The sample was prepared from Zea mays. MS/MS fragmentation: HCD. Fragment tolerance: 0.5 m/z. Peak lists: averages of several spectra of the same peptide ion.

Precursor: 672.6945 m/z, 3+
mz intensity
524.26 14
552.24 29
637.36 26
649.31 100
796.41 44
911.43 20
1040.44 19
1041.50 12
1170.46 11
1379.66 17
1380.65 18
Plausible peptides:
1. ALEPILPLEEDFPYTIR, very likely
Modified residues: none; Formula: C95H146N20O28; Explained intensity: 96%; Bond coverage: 7 of 16; Order taken from the database: A1-I5, P7-E9, Y14-R17
What each peak is: 524.26 b5; 552.24 y4; 637.36 b6; 649.31 y5; 796.41 y6; 911.43 y7; 1040.44 y8; 1041.50 y8 isotope; 1379.66 y11; 1380.65 y11 isotope